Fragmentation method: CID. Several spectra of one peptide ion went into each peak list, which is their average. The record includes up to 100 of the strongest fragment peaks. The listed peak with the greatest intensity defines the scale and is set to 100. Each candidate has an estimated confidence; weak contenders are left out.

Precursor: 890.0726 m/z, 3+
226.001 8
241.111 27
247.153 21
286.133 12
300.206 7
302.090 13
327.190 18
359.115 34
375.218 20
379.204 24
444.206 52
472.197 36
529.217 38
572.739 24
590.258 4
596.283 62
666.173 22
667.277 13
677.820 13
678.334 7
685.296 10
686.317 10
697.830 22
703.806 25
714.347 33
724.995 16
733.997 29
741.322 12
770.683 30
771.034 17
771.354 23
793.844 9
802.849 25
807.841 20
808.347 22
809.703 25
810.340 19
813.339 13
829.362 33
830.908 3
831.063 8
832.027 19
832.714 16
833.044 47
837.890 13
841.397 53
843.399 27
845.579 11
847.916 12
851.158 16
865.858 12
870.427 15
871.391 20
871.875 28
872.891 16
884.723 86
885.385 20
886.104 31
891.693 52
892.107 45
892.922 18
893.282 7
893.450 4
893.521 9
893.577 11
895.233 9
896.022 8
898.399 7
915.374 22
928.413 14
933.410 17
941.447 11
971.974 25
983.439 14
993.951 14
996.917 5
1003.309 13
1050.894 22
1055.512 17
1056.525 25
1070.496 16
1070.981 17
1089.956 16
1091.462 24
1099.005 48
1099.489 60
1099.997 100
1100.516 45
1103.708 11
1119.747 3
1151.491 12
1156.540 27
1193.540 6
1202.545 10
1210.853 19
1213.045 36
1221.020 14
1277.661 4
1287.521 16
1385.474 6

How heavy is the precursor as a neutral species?
Neutral mass: 2667.196 Da; formula: (m/z − 1.00728) × 3.

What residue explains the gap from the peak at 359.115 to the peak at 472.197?
The difference is 113.082, which corresponds to leucine or isoleucine (L/I), residue mass 113.084.

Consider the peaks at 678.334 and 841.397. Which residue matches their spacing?
Here the gap is 163.063, a match for tyrosine (Y) with its residue mass of 163.063.

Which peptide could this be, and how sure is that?
GDADIGGVQNHSYYHNVYGMLMAR - confident

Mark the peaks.
1099.997 -> y19 2+ iso2 | 596.283 -> y10 2+ | 1099.489 -> y19 2+ iso1 | 841.397 -> y7 | 444.206 -> a5 | 1099.005 -> y19 2+ | 1100.516 -> y19 2+ iso3 | 529.217 -> b6 | 1213.045 -> y21 2+ | 472.197 -> b5 | 359.115 -> b4 | 808.347 -> b15 2+ iso1 | 871.391 -> y14 2+ | 807.841 -> b15 2+ | 1070.981 -> y18 2+ iso1 | 1089.956 -> b20 2+ | 832.714 -> y22 3+ | 1070.496 -> y18 2+ | 983.439 -> y16-H2O 2+ | 928.413 -> y15 2+ | 677.820 -> y11 2+ | 302.090 -> internal DAD | 1151.491 -> b12 | 286.133 -> internal DIG | 793.844 -> y13-H2O 2+ | 678.334 -> y6